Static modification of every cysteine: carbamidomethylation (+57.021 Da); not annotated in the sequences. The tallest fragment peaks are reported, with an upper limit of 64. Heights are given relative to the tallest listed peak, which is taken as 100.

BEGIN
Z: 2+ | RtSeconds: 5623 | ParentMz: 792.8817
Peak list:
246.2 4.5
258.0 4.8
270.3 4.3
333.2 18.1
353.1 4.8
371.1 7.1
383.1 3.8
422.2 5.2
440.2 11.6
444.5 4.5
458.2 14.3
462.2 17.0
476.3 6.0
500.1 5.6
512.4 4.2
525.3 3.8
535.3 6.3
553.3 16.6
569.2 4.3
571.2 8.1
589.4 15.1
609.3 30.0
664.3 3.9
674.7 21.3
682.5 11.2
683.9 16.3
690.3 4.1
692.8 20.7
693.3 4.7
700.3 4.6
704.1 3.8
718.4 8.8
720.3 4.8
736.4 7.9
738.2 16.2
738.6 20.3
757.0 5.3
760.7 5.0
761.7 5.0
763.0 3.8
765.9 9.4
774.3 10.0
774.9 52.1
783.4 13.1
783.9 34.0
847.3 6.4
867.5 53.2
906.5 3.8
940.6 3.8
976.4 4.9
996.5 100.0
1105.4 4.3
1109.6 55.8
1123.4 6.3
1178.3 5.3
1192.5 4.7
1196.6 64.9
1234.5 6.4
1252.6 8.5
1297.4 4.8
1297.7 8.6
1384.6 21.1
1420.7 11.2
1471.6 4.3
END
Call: LSSTSLEEEFESVK
Est. probability: 0.99
Mods: none | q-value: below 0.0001 | Source protein: ABC1 atypical kinase-like domain-containing protein (AB1Y20_015845, A0AB34JZP6) | Residues: 45-58 | Species: Prymnesium parvum | Precursor neutral mass: 1583.749 Da
Ions assigned:
246.2,y2
270.3,b3-H2O
333.2,y3
371.1,b4-H2O
458.2,b5-H2O
462.2,y4
476.3,b5
571.2,b6-H2O
589.4,b6
609.3,y5
683.9,y12-H2O 2+
690.3,a7
692.8,y12 2+
700.3,b7-H2O
718.4,b7
720.3,y6-H2O
736.4,y13 2+
738.6,y6
783.9,precursor-H2O 2+
847.3,b8
867.5,y7
976.4,b9
996.5,y8
1109.6,y9
1123.4,b10
1196.6,y10
1234.5,b11-H2O
1252.6,b11
1297.7,y11
1384.6,y12
1420.7,b13-H2O
1471.6,y13

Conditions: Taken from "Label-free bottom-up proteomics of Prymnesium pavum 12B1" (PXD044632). Sample: Prymnesium parvum. Bottom-up label-free proteomics of the haptophyte alga Prymnesium parvum strain 12B1, aimed at finding tryptic peptides that confirm expression of the putative giant PKZILLA polyketide synthase proteins. One cell pellet was digested and injected three times as technical replicates. Experimental condition: strain: 12B1; material: lyophilized cell pellet; extract: tryptic peptides (urea/SDS lysate). Enzymatic digestion was performed using trypsin. The instrument in this experiment was Orbitrap Fusion; ions were fragmented by CID. Fragment m/z values are accurate only to about 0.5.